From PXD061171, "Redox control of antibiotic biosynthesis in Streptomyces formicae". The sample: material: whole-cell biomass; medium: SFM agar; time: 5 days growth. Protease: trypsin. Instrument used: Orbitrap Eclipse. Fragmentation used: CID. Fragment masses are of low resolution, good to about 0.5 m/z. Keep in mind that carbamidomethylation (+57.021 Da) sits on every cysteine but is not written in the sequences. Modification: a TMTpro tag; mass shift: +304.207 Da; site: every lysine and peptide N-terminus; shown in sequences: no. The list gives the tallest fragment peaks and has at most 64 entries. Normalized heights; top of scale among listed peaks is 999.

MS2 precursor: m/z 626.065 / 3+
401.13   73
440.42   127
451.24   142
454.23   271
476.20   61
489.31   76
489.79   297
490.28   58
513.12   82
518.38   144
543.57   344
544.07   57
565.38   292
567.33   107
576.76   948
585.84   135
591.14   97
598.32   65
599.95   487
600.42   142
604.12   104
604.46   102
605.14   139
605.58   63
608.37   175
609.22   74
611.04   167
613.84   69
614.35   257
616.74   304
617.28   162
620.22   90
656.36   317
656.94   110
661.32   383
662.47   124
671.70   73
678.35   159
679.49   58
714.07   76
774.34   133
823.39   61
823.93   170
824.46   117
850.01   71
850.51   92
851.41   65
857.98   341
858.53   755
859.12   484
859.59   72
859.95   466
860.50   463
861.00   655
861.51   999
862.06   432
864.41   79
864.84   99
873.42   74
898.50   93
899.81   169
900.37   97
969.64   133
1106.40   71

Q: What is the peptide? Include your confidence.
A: KGIAGYLNK
Reliability: 99%

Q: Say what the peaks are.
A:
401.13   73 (?)
440.42   127 (?)
451.24   142 (y1)
454.23   271 (b3(2+))
476.20   61 (?)
489.31   76 (?)
489.79   297 (b4(2+))
490.28   58 (?)
513.12   82 (?)
518.38   144 (b5(2+))
543.57   344 (?)
544.07   57 (?)
565.38   292 (y2)
567.33   107 (?)
576.76   948 (?)
585.84   135 (?)
591.14   97 (?)
598.32   65 (?)
599.95   487 (b6(2+))
600.42   142 (?)
604.12   104 (?)
604.46   102 (?)
605.14   139 (?)
605.58   63 (?)
608.37   175 (?)
609.22   74 (?)
611.04   167 (?)
613.84   69 (?)
614.35   257 (?)
616.74   304 (?)
617.28   162 (?)
620.22   90 (prec-H2O(3+))
656.36   317 (b7(2+))
656.94   110 (?)
661.32   383 (?)
662.47   124 (?)
671.70   73 (?)
678.35   159 (y3)
679.49   58 (y3 isotope)
714.07   76 (?)
774.34   133 (?)
823.39   61 (?)
823.93   170 (?)
824.46   117 (?)
850.01   71 (?)
850.51   92 (?)
851.41   65 (?)
857.98   341 (?)
858.53   755 (?)
859.12   484 (?)
859.59   72 (?)
859.95   466 (?)
860.50   463 (?)
861.00   655 (?)
861.51   999 (?)
862.06   432 (?)
864.41   79 (?)
864.84   99 (?)
873.42   74 (?)
898.50   93 (y5)
899.81   169 (?)
900.37   97 (?)
969.64   133 (y6)
1106.40   71 (?)

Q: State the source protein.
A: Alpha-amylase (KY5_2222, A0A291Q620), residues 206 to 214.

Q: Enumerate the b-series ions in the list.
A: b3, b4, b5, b6 and b7.